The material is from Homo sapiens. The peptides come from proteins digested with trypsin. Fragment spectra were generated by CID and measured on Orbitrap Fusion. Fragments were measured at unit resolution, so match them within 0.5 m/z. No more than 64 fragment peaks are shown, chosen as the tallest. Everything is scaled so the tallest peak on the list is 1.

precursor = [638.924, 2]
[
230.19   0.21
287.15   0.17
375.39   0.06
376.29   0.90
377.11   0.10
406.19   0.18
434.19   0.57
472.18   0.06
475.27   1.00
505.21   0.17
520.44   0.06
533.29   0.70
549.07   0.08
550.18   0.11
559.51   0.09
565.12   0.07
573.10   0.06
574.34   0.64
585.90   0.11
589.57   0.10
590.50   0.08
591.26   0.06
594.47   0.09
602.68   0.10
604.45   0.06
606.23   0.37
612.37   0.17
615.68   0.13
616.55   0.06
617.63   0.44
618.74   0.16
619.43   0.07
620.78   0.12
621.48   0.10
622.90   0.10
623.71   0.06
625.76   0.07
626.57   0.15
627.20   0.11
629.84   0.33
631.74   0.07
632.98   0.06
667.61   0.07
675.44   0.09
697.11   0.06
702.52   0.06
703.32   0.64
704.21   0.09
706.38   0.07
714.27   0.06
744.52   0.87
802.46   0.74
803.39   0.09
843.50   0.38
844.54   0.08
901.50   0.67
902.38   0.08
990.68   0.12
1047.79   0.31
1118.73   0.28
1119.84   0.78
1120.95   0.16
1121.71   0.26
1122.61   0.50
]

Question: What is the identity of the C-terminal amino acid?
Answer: Lysine (K)

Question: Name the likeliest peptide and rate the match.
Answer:
* (+229.16)-GFVK(+42.01)VVK(+229.16)	99%

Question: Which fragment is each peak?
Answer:
b1 287.15
y1 376.29
y1 iso1 377.11
a2 406.19
b2 434.19
y2 475.27
a3 505.21
b3 533.29
y3 574.34
precursor-18(2+) 629.84
b4 703.32
b4 iso1 704.21
y4 744.52
b5 802.46
b5 iso1 803.39
y5 843.50
y5 iso1 844.54
b6 901.50
b6 iso1 902.38
y6 990.68

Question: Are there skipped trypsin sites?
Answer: None were missed.

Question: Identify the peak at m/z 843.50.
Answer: The ion y5 accounts for m/z 843.50: the last 5 residues (VKVVK), charge 1+.